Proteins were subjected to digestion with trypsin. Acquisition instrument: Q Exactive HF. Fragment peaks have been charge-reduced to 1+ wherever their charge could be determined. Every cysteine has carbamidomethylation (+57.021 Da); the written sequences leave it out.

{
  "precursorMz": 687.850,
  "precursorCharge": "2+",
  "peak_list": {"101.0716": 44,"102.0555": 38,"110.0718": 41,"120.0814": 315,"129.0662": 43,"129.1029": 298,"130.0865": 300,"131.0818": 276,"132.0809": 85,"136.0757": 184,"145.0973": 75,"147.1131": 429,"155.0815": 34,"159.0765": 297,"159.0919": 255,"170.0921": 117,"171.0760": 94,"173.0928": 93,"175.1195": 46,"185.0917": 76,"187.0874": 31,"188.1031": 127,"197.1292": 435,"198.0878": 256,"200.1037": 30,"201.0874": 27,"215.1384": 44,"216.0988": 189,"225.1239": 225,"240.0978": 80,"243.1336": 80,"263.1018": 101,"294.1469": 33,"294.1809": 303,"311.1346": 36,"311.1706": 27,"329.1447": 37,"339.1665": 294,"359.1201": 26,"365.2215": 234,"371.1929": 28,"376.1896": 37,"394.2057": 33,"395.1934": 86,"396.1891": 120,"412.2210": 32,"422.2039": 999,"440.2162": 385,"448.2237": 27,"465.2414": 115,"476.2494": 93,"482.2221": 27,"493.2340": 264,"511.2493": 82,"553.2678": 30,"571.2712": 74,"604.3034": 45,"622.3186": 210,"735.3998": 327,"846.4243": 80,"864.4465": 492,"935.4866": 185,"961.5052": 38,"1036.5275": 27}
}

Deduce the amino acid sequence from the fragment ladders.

The neutral mass calculated from the precursor m/z 687.850 and charge 2+ is 1373.685 Da.

y ladder from the C-terminus, baseline water + proton = 19.018:
y1 147.1131: +128.0953 = K
y2 294.1809: +147.0678 = F
y3 365.2215: +71.0406 = A
y5 622.3186: +257.0971 = a gap that could be A + W, or C(+57.02) + P, or E + Q
y6 735.3998: +113.0812 = L/I
y7 864.4465: +129.0467 = E
y8 935.4866: +71.0401 = A
y9 1036.5275: +101.0409 = T
Subtracting the last y ion from MH+: 338.17 = a gap (residues unknown)

b ladder, read from the N-terminal end, beginning with a proton (1.007):
b ion 225.1239: +224.1166 = a gap (residues unknown)
b ion 339.1665: +114.0426 = N
b ion 440.2162: +101.0497 = T
b ion 511.2493: +71.0331 = A

What the steps support is <gap 224.1166>NTAEL<gap 257.0971>AFK; they leave the rest open. Mass does not tell L from I, so L stands for either.

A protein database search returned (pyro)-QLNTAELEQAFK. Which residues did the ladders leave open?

224.1166 = (pyro)-QL (calculated 224.116)
257.0971 = EQ (calculated 257.101)
Calculated mass 1373.683 Da; observed 1373.685 Da.

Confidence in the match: 99%
Fragment assignments:
* 147.1131 = y1
* 294.1809 = y2
* 365.2215 = y3
* 622.3186 = y5
* 735.3998 = y6
* 864.4465 = y7
* 935.4866 = y8
* 1036.5275 = y9
* 225.1239 = b2
* 339.1665 = b3
* 440.2162 = b4
* 511.2493 = b5
* 129.1029 = y1-H2O
* 130.0865 = y1-NH3
* 476.2494 = y4-NH3
* 604.3034 = y5-H2O
* 846.4243 = y7-H2O
* 422.2039 = b4-H2O
* 493.2340 = b5-H2O
* 197.1292 = a2
* 311.1706 = a3
* 412.2210 = a4
* 145.0973 = TA-CO internal
* 155.0815 = TA-H2O internal
* 173.0928 = TA internal
* 188.1031 = NT-CO internal
* 198.0878 = NT-H2O internal
* 200.1037 = QA internal
* 201.0874 = AE internal
* 215.1384 = EL-CO internal
* 216.0988 = NT internal
* 243.1336 = EL internal
* 311.1346 = EQA-H2O internal
* 329.1447 = EQA internal
* 371.1929 = LEQ internal
* 101.0716 = immonium Q
* 102.0555 = immonium E
* 120.0814 = immonium F